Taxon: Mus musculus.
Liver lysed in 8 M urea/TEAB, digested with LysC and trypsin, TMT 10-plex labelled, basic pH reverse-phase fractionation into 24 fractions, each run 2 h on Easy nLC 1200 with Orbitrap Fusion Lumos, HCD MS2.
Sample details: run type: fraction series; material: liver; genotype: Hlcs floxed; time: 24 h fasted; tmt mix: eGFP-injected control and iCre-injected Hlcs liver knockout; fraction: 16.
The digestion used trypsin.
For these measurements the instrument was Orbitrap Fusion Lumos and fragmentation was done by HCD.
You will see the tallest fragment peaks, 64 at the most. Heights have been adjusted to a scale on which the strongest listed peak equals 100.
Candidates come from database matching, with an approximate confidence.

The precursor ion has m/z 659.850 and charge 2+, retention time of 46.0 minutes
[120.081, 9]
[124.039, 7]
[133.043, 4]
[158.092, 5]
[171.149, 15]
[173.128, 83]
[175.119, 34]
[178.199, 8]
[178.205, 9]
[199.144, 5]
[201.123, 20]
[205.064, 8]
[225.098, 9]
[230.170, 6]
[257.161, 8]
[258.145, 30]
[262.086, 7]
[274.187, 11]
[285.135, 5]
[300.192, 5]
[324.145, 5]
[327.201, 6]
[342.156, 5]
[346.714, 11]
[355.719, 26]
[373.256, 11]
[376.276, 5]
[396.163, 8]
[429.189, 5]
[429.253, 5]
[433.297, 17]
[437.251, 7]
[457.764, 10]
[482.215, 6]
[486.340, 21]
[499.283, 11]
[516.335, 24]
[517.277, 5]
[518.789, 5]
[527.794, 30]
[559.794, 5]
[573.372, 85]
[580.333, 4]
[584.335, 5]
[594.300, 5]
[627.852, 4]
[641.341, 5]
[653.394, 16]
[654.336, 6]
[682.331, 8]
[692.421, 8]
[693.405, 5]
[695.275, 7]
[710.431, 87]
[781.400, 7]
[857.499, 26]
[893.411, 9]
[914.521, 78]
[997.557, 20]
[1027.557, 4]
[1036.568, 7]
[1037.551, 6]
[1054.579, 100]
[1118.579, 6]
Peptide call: SLGM[Oxidation]GFHSLVVR (confident)
Chemical formula: C58H95N17O16S | Intensity explained: 80% | Cleavages seen: 10 of 11 | Source protein: Solute carrier organic anion transporter family member 1B2 (Slco1b2, Q9JJL3) | Residues whose order the peaks leave open: S1-L2
Matched peaks: y1 +R 175.119, y2 +V 274.187, y3 +V 373.256, y4 +L 486.340, y5 +S 573.372, y6 +H 710.431, y6++ 355.719, y7 +F 857.499, y7++ 429.253, y8 +G 914.521, y8++ 457.764, y10 +GM[Oxidation] 1118.579, y10++ 559.794, b2 +SL 201.123, b3 +G 258.145, y1-NH3 158.092, y2-NH3 257.161, y6-H2O 692.421, y6-NH3 693.405, y6-H2O++ 346.714, y9-CH4SO 997.557, y10-CH4SO 1054.579, y10-CH4SO++ 527.794, b7-CH4SO 682.331, a2 173.128, precursor-CH4SO++ 627.852, int VV-CO 171.149, int VV 199.144, int GM[Oxidation] 205.064, int HS 225.098, int GM[Oxidation]G 262.086, int FH 285.135, int SLV 300.192, int GFH 342.156, int GFHS 429.189, int HSLV 437.251, immonium F 120.081